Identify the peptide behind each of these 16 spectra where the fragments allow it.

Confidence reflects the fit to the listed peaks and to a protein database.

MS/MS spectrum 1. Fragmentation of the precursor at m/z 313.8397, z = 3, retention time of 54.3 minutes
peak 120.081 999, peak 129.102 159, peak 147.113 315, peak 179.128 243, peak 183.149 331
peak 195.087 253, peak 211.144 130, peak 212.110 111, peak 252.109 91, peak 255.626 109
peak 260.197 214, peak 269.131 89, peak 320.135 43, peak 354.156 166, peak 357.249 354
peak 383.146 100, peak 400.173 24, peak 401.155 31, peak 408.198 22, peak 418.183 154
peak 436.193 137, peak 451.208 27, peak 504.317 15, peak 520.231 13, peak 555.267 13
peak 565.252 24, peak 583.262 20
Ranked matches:
  GHGPSFPLK, probability 99%
Formula: C44H66N12O11 | Precursor mass error: -0.1 ppm | Protein's organism: Homo sapiens | Specificity: one end was not made by the enzyme
Peaks accounted for: 120.081 = imm(F); 357.249 = y3; 183.149 = int PL-CO; 147.113 = y1; 195.087 = b2; 179.128 = y3(2+); 260.197 = y2; 129.102 = y1-H2O; 418.183 = b5-H2O; 436.193 = b5; 211.144 = int PL; 252.109 = b3; 565.252 = b6-H2O; 408.198 = a5; 583.262 = b6; 504.317 = y4; 555.267 = a6

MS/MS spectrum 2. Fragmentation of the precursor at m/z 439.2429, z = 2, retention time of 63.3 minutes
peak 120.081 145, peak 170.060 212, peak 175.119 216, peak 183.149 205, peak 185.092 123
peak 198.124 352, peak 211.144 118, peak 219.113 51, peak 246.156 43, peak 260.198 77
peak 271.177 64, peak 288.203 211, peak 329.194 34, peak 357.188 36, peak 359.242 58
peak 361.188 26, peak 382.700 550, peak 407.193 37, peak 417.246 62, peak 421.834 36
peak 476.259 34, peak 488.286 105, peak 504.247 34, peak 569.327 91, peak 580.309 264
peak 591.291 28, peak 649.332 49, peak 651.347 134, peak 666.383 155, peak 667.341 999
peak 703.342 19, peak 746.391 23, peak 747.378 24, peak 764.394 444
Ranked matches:
  LPSYELR, probability 99%
Formula: C40H64N10O12 | Precursor mass error: +0.8 ppm | Specificity: one end was not made by the enzyme
Peaks accounted for: 667.341 = y5; 382.700 = y6(2+); 764.394 = y6; 580.309 = y4; 175.119 = y1; 288.203 = y2; 183.149 = a2; 185.092 = int PS; 211.144 = b2; 271.177 = y2-NH3; 417.246 = y3; 649.332 = y5-H2O

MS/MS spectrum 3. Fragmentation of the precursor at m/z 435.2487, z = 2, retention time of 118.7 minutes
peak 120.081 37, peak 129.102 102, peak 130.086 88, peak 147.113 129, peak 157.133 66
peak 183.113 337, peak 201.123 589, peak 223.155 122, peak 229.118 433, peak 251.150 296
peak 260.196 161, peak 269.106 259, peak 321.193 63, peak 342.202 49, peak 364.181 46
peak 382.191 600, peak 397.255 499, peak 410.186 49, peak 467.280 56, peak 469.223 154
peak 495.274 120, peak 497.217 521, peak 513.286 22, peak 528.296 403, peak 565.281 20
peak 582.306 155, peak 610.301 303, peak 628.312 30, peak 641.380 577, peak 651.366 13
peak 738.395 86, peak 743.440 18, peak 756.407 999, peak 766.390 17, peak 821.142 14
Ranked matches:
  LDLMHLK, probability 99%
Formula: C39H68N10O10S | Precursor mass error: -1.4 ppm | Protein's organism: Homo sapiens | Specificity: one end was not made by the enzyme
Peaks accounted for: 756.407 = y6; 382.191 = int LMH; 201.123 = a2; 641.380 = y5; 497.217 = int DLMH; 397.255 = y3; 229.118 = b2; 528.296 = y4; 610.301 = b5; 251.150 = int HL; 269.106 = int MH; 260.196 = y2; 582.306 = a5; 147.113 = y1; 223.155 = int HL-CO; 495.274 = int LMHL; 129.102 = y1-H2O; 130.086 = y1-NH3; 738.395 = y6-H2O; 321.193 = y5(2+); 342.202 = b3

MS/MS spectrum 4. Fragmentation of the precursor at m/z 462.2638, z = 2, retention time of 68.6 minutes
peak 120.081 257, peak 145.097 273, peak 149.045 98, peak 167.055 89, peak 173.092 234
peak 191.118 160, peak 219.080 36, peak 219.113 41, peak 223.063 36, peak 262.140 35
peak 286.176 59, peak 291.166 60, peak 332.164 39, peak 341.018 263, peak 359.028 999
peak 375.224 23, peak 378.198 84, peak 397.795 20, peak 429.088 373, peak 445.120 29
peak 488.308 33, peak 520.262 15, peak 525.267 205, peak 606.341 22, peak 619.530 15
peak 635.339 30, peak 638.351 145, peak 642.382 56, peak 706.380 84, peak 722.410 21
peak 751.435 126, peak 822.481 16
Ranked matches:
  TALIFSSGK, probability 99%
Formula: C42H70N10O13 | Precursor mass error: +0.7 ppm | Specificity: one end was not made by the enzyme
Peaks accounted for: 145.097 = a2; 120.081 = imm(F); 173.092 = b2; 525.267 = y5; 638.351 = y6; 751.435 = y7; 378.198 = y4; 291.166 = y3; 286.176 = b3

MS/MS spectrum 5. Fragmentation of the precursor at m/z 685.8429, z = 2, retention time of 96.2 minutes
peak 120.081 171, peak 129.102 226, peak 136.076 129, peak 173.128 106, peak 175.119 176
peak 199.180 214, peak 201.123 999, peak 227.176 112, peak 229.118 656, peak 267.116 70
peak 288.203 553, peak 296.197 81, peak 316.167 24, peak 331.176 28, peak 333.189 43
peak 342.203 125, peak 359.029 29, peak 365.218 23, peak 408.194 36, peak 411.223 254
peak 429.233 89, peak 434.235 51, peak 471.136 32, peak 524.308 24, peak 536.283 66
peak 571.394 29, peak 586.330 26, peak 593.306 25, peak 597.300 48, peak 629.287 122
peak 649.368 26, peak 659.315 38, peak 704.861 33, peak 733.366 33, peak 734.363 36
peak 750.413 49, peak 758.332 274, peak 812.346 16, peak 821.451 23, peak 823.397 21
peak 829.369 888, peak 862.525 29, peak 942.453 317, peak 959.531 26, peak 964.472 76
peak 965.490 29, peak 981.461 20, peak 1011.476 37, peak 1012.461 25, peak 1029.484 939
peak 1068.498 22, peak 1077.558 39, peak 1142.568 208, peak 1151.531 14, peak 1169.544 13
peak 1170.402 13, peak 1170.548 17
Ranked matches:
  DIISIAED(-18.01)EDLR, probability 35%
  DIISIAEDED(-18.01)LR, probability 35%
  DIISIAEDE(-18.01)DLR, probability 20%
Same sequence; the site is what is uncertain.
Protein's organism: Homo sapiens
Peaks accounted for (top candidate): 201.123 = a2; 1029.484 = y9; 829.369 = y7; 229.118 = b2; 288.203 = y2; 942.453 = y8; 758.332 = y6; 411.223 = b4-H2O; 199.180 = int II-CO; 1142.568 = y10; 175.119 = y1; 342.203 = b3; 629.287 = y5; 227.176 = int II; 429.233 = b4; 1011.476 = y9-H2O; 471.136 = int ED(-18.01)ED; 1012.461 = y9-NH3; 524.308 = b5-H2O; 812.346 = y7-NH3

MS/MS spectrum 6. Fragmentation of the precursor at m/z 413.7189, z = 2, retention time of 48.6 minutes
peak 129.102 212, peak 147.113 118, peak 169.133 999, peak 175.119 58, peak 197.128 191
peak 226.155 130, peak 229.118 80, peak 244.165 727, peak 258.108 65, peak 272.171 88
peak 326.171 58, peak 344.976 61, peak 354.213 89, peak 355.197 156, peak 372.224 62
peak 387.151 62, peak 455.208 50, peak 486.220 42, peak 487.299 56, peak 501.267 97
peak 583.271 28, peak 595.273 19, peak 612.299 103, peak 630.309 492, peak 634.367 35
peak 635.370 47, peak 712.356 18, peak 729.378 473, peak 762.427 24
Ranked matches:
  PVEEQPK, probability 99%
Formula: C36H59N9O13 | Precursor mass error: +0.0 ppm | Protein's organism: Homo sapiens | Specificity: one end was not made by the enzyme
Peaks accounted for: 169.133 = a2; 244.165 = y2; 630.309 = y5; 729.378 = y6; 129.102 = y1-H2O; 197.128 = b2; 355.197 = y3-NH3; 226.155 = y2-H2O; 147.113 = y1; 612.299 = y5-H2O; 501.267 = y4; 354.213 = y3-H2O; 229.118 = int VE; 258.108 = int EQ; 372.224 = y3; 387.151 = int EEQ; 326.171 = b3; 455.208 = b4; 486.220 = int VEEQ; 583.271 = b5; 712.356 = y6-NH3

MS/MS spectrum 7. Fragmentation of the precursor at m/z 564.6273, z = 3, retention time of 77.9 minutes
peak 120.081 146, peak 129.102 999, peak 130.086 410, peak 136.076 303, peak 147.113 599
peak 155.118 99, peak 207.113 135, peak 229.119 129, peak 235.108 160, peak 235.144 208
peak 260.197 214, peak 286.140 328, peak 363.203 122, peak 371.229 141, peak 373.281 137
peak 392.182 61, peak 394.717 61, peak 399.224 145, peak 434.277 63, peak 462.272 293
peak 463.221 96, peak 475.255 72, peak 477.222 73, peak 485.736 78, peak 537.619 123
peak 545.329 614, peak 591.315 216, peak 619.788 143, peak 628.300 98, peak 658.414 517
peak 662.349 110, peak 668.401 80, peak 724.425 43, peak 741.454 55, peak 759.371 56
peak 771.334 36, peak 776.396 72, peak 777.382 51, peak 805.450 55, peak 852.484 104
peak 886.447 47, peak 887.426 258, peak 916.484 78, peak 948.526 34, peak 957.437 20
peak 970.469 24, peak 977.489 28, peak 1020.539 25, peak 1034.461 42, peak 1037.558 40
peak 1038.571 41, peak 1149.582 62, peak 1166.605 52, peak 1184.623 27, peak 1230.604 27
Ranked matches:
  KAYVEANQ(-17.03)M(+15.99)LGDLIK, probability 65%
  KAYVEAN(-17.03)QM(+15.99)LGDLIK, probability 10%
Same sequence; the site is what is uncertain.
Peaks accounted for (top candidate): 129.102 = y1-H2O; 545.329 = y5; 147.113 = y1; 658.414 = y6; 130.086 = y1-NH3; 286.140 = int LGD; 136.076 = imm(Y); 462.272 = b4; 887.426 = b8; 591.315 = b5; 260.197 = y2; 235.108 = int AY; 399.224 = int LGDL; 373.281 = y3; 207.113 = int AY-CO; 229.119 = int VE; 363.203 = b3; 662.349 = b6; 852.484 = y8-CH4SO; 463.221 = int AYVE; 916.484 = y8; 776.396 = b7; 434.277 = a4; 394.717 = y7-NH3(2+); 392.182 = int YVE; 759.371 = b7-NH3; 805.450 = y7; 741.454 = y7-CH4SO; 1166.605 = y11-CH4SO; 1034.461 = b9; 1037.558 = y10-CH4SO; 1230.604 = y11; 970.469 = b9-CH4SO

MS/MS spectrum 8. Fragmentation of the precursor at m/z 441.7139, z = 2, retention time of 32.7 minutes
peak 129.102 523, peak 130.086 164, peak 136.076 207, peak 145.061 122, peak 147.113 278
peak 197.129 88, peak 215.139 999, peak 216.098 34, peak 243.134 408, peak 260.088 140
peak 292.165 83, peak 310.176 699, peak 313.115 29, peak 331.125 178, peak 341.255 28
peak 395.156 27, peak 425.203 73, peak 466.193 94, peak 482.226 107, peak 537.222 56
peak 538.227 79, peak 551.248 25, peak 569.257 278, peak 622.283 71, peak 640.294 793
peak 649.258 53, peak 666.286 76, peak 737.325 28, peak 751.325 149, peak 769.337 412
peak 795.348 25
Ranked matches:
  LEASGDYK, probability 99%
Formula: C38H59N9O15 | Precursor mass error: +0.2 ppm | Protein's organism: Homo sapiens | Specificity: one end was not made by the enzyme
Peaks accounted for: 215.139 = a2; 640.294 = y6; 310.176 = y2; 129.102 = y1-H2O; 769.337 = y7; 243.134 = b2; 569.257 = y5; 147.113 = y1; 136.076 = imm(Y); 331.125 = int ASGD; 130.086 = y1-NH3; 751.325 = y7-H2O; 260.088 = int SGD; 145.061 = int SG; 482.226 = y4; 292.165 = y2-H2O; 425.203 = y3; 622.283 = y6-H2O; 216.098 = int ASG; 551.248 = y5-H2O

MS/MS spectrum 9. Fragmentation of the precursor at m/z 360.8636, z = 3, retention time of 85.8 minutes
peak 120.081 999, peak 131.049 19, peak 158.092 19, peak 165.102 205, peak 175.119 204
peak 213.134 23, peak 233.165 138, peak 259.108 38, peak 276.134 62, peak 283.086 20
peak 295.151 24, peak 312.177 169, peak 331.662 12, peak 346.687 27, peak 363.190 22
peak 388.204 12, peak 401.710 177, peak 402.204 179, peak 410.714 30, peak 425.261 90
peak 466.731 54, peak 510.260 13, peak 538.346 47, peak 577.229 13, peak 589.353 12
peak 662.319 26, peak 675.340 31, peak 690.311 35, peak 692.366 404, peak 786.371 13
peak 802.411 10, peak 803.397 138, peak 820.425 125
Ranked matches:
  MKQM(+15.99)EKLR as its M+1 isotope, probability 40%
Peaks accounted for: 692.366 = y5; 175.119 = y1; 402.204 = y6-NH3(2+); 401.710 = y6-H2O(2+); 803.397 = y6-NH3; 820.425 = y6; 675.340 = y5-NH3; 410.714 = y6(2+); 346.687 = y5(2+); 158.092 = y1-NH3; 802.411 = y6-H2O

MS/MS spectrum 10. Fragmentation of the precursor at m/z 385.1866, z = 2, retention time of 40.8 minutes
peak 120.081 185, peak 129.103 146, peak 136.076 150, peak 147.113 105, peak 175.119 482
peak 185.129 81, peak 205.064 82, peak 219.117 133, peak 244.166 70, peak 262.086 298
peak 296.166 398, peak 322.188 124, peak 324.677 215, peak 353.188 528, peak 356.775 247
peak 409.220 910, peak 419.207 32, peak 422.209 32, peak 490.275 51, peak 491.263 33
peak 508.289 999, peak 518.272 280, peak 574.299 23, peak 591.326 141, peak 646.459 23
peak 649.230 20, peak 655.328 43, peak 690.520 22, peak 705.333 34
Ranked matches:
  GGM(+15.99)VSFR, probability 99%
Formula: C32H52N10O10S | Precursor mass error: -0.3 ppm | Protein's organism: Homo sapiens | Specificity: one end was not made by the enzyme
Peaks accounted for: 508.289 = y4; 409.220 = y3; 353.188 = p-CH4SO(2+); 175.119 = y1; 262.086 = b3; 120.081 = imm(F); 591.326 = y5-CH4SO; 322.188 = y2; 205.064 = int GM(+15.99); 490.275 = y4-H2O; 655.328 = y5; 491.263 = y4-NH3

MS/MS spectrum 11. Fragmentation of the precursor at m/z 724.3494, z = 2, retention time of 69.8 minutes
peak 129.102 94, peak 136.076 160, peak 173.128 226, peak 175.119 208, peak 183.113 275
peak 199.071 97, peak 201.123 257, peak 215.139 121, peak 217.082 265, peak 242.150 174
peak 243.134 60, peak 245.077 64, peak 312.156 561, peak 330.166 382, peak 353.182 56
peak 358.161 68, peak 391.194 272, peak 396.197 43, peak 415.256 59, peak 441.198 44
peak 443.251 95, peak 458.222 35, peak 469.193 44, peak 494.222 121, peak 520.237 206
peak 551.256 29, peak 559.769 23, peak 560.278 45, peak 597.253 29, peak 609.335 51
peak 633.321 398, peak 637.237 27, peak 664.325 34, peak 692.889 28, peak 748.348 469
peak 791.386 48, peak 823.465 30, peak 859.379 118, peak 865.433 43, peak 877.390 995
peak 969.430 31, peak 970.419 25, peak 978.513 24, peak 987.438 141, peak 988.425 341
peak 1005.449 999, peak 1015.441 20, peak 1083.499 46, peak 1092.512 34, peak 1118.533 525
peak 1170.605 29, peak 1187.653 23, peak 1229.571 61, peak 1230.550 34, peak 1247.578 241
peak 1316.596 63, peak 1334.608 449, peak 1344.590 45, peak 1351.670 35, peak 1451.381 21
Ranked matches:
  ISELQEDLESER, probability 99%
Formula: C59H98N16O26 | Precursor mass error: +0.3 ppm | Protein's organism: Homo sapiens | Specificity: one end was not made by the enzyme
Peaks accounted for: 1005.449 = y8; 877.390 = y7; 312.156 = b3-H2O; 1118.533 = y9; 748.348 = y6; 1334.608 = y11; 633.321 = y5; 330.166 = b3; 988.425 = y8-NH3; 183.113 = b2-H2O; 391.194 = y3; 217.082 = int SE; 201.123 = b2; 1247.578 = y10; 173.128 = a2; 175.119 = y1; 520.237 = y4; 242.150 = int LQ; 987.438 = y8-H2O; 215.139 = int EL-CO; 494.222 = y8-H2O(2+); 859.379 = y7-H2O; 199.071 = int SE-H2O; 443.251 = b4; 358.161 = int EDL; 245.077 = int ED; 1316.596 = y11-H2O; 1229.571 = y10-H2O; 243.134 = int EL; 415.256 = a4; 458.222 = int SELQ; 1230.550 = y10-NH3; 551.256 = y9-NH3(2+); 559.769 = y9(2+)

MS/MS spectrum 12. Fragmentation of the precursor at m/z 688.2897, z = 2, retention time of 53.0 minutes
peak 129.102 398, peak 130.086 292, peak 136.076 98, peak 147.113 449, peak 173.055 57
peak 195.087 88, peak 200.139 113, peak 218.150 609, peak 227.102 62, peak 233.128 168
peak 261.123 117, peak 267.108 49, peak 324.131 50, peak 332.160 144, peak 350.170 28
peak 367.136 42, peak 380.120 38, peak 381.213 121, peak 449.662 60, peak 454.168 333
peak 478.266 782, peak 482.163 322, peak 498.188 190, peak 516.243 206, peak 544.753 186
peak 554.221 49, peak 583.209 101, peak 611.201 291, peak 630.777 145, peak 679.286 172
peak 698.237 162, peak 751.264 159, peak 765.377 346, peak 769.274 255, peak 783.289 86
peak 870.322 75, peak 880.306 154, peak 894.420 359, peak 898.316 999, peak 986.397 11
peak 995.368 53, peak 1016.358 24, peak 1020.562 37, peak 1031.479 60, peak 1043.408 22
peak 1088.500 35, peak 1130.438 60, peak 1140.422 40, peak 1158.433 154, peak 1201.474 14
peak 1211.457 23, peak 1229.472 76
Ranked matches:
  DGDGHESAEPYAK, probability 99%
Formula: C57H82N16O24 | Precursor mass error: -2.9 ppm | Protein's organism: Homo sapiens | Specificity: one end was not made by the enzyme
Peaks accounted for: 898.316 = b9; 478.266 = y4; 218.150 = y2; 147.113 = y1; 129.102 = y1-H2O; 894.420 = y8; 765.377 = y7; 454.168 = a5; 482.163 = b5; 130.086 = y1-NH3; 611.201 = b6; 769.274 = b8; 516.243 = y9(2+); 498.188 = b10(2+); 544.753 = y10(2+); 679.286 = p-H2O(2+); 233.128 = int PY-CO; 698.237 = b7; 751.264 = b8-H2O; 1158.433 = b11; 880.306 = b9-H2O; 630.777 = y12(2+); 332.160 = int PYA; 381.213 = y3; 261.123 = int PY; 200.139 = y2-H2O; 583.209 = a6; 136.076 = imm(Y); 195.087 = int GH; 1229.472 = b12; 870.322 = a9; 227.102 = int EP; 449.662 = b9(2+); 1130.438 = a11; 1031.479 = y9; 173.055 = b2; 995.368 = b10; 324.131 = int GHE; 267.108 = int HE; 367.136 = int GDGH; 1140.422 = b11-H2O; 1088.500 = y10; 1211.457 = b12-H2O; 1201.474 = a12

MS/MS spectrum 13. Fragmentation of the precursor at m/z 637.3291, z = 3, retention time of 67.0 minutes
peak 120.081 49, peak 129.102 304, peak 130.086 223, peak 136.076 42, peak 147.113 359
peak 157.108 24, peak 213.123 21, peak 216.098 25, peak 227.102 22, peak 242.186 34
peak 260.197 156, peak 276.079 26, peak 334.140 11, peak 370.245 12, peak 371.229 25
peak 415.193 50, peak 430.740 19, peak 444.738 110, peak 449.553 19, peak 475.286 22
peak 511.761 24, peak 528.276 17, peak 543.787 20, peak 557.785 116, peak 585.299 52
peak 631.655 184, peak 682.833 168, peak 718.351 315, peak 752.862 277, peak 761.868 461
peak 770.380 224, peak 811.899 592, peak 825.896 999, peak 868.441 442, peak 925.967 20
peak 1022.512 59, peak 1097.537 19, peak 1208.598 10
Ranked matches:
  REELGFRPEYSASQLK, probability 99%
Formula: C84H132N24O27 | Precursor mass error: -2.0 ppm | Protein's organism: Homo sapiens | Specificity: one end was not made by the enzyme
Peaks accounted for: 825.896 = b14(2+); 761.868 = b13(2+); 868.441 = y15-H2O(2+); 147.113 = y1; 718.351 = b12(2+); 129.102 = y1-H2O; 752.862 = b13-H2O(2+); 130.086 = y1-NH3; 631.655 = p-NH3(3+); 682.833 = b11(2+); 260.197 = y2; 557.785 = b9(2+); 444.738 = b7(2+); 1022.512 = y9; 585.299 = b5; 415.193 = b3; 120.081 = imm(F); 136.076 = imm(Y); 242.186 = y2-H2O; 216.098 = int SQ; 371.229 = y3-NH3; 511.761 = y9(2+); 227.102 = int PE; 475.286 = y4; 1097.537 = b9-NH3; 528.276 = b4; 370.245 = y3-H2O

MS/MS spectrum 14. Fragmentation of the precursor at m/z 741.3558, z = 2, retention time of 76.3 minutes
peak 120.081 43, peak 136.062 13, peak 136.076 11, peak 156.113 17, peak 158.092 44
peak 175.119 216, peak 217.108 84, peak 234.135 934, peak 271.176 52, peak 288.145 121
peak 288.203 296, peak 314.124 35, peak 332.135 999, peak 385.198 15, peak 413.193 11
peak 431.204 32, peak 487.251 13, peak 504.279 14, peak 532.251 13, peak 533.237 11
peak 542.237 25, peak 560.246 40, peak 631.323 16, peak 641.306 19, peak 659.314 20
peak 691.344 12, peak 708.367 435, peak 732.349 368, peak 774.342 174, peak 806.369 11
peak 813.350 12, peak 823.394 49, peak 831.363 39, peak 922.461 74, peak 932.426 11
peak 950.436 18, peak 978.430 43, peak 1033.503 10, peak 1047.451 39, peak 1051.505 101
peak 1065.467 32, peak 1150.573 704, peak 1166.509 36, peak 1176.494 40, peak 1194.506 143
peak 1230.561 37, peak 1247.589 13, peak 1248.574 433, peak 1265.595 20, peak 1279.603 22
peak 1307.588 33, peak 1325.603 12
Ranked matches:
  HPD(-18.01)VEVDGFSELR, probability 50%
Peaks accounted for: 332.135 = b3; 1150.573 = y10; 708.367 = y6; 732.349 = p-H2O(2+); 288.203 = y2; 175.119 = y1; 774.342 = b7; 1194.506 = b11; 1051.505 = y9; 217.108 = b2-H2O; 922.461 = y8; 271.176 = y2-NH3; 823.394 = y7; 158.092 = y1-NH3; 978.430 = b9; 120.081 = imm(F); 1176.494 = b11-H2O; 560.246 = b5; 831.363 = b8; 1047.451 = b10-H2O; 1230.561 = y11-NH3; 1166.509 = a11; 314.124 = b3-H2O; 1307.588 = b12; 431.204 = b4; 1065.467 = b10; 542.237 = b5-H2O; 1279.603 = a12; 659.314 = b6; 641.306 = b6-H2O; 950.436 = a9; 631.323 = a6; 504.279 = y4; 532.251 = a5; 1247.589 = y11; 487.251 = y4-NH3; 813.350 = b8-H2O; 691.344 = y6-NH3; 533.237 = b10(2+); 806.369 = y7-NH3; 413.193 = b4-H2O; 1033.503 = y9-H2O

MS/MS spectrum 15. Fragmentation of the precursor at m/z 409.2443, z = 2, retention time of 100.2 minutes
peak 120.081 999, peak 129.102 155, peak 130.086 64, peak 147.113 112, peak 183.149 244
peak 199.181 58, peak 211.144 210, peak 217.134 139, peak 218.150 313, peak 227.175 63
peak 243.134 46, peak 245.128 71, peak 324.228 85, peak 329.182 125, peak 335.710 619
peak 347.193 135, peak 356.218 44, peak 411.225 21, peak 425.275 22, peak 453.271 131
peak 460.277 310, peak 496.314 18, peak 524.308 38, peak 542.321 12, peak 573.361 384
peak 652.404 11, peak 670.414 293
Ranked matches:
  FPLIEAK, probability 99%
Formula: C40H64N8O10 | Precursor mass error: -0.6 ppm | Protein's organism: Homo sapiens | Specificity: one end was not made by the enzyme
Peaks accounted for: 120.081 = imm(F); 335.710 = y6(2+); 573.361 = y5; 218.150 = y2; 460.277 = y4; 670.414 = y6; 183.149 = int PL-CO; 211.144 = int PL; 129.102 = y1-H2O; 217.134 = a2; 347.193 = y3; 453.271 = int PLIE; 329.182 = y3-H2O; 147.113 = y1; 324.228 = int PLI; 245.128 = b2; 130.086 = y1-NH3; 227.175 = int LI; 199.181 = int LI-CO; 243.134 = int IE; 356.218 = int LIE; 524.308 = int PLIEA; 652.404 = y6-H2O

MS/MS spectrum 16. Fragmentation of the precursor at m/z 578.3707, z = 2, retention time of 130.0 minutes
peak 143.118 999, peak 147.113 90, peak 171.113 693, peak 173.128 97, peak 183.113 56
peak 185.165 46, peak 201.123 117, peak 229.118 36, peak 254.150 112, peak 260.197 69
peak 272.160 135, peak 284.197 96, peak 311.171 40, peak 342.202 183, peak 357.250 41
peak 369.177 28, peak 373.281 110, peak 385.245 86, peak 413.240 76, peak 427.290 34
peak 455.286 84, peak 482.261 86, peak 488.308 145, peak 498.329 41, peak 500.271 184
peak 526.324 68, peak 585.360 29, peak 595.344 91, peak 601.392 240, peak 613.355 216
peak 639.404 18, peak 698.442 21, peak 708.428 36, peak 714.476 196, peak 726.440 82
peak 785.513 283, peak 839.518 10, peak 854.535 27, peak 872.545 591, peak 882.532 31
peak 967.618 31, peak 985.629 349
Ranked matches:
  AVLSAIIDLIK, probability 99%
Formula: C54H98N12O15 | Precursor mass error: -0.5 ppm | Protein's organism: Homo sapiens | Specificity: one end was not made by the enzyme
Peaks accounted for: 143.118 = a2; 171.113 = b2; 872.545 = y8; 985.629 = y9; 785.513 = y7; 601.392 = y5; 714.476 = y6; 342.202 = int IID; 488.308 = y4; 272.160 = int LSA; 201.123 = int LS; 254.150 = int LSA-H2O; 373.281 = y3; 173.128 = int LS-CO; 284.197 = b3; 147.113 = y1; 385.245 = int LSAI; 455.286 = int IIDL; 413.240 = int AIID; 260.197 = y2; 183.113 = int LS-H2O; 229.118 = int ID; 967.618 = y9-H2O; 854.535 = y8-H2O

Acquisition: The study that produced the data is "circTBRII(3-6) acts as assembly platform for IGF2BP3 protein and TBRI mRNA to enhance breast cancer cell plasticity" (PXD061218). The sample originates from Homo sapiens. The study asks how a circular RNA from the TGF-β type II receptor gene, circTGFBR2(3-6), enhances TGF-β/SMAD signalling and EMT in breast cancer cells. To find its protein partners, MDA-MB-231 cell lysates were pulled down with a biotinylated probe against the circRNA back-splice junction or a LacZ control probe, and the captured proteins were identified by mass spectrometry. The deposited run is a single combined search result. Conditions of this sample: strain: MDA-MB-231; material: cell lysate; extract: RNA pull-down with biotinylated antisense probe, on-bead tryptic digest. Protease: trypsin. MS2 spectra: HCD, acquired on Orbitrap Exploris 480.